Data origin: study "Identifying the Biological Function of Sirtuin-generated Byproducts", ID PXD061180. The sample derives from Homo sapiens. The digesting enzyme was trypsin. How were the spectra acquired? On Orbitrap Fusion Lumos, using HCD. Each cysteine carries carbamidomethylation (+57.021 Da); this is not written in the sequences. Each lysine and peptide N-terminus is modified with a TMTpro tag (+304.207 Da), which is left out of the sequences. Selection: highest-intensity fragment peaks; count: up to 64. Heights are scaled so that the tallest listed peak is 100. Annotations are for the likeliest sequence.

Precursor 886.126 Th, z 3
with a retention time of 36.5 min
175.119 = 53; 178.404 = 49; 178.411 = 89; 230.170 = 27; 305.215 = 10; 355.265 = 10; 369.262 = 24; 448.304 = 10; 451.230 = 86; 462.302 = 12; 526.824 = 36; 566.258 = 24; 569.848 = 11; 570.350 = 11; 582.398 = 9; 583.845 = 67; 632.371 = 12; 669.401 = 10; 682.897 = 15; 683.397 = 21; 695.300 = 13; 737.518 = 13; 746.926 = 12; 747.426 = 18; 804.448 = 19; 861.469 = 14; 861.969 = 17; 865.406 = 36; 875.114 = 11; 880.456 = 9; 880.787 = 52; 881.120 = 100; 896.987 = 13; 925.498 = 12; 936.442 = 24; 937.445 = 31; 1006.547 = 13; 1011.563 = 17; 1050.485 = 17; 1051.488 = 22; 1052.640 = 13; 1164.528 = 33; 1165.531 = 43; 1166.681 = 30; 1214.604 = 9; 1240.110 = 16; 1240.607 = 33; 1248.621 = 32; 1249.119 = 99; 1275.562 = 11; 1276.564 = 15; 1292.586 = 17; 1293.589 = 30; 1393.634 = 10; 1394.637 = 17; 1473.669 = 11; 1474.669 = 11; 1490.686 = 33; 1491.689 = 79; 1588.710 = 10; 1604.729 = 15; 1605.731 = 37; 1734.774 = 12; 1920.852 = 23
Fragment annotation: y1 at 175.119 | y3 at 451.230 | y4 at 566.258 | y5 at 695.300 | y7 at 865.406 | y8 at 936.442 | y9 at 1050.485 | y10 at 1164.528 | y11 at 1292.586 | y12 at 1393.634 | y13 at 1490.686 | y14 at 1604.729 | b1 at 737.518 | b1++ at 369.262 | b2++ at 462.302 | b3 at 1052.640 | b3++ at 526.824 | b4 at 1166.681 | b4++ at 583.845 | b5++ at 632.371 | b6++ at 682.897 | b7++ at 746.926 | y11-NH3 at 1275.562 | y13-NH3 at 1473.669 | precursor-NH3+++ at 880.456 | intact tag at 305.215 | b6++ isotope at 683.397 | b7++ isotope at 747.426 | y9 isotope at 1051.488 | y10 isotope at 1165.531 | y11-NH3 isotope at 1276.564 | y13-NH3 isotope at 1474.669
Candidate sequences: {"KWENPTQNNAGLEDFER": "99%"}
PTMs: only the fixed ones
Elemental formula: C104[13C]14H180N28[15N]4O37
Backbone bonds with an ion: 14 of 16
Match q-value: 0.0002
Taxon: Homo sapiens
Precursor neutral mass: 2655.356 Da
Residues the ladder does not order: G11-L12, F15-E16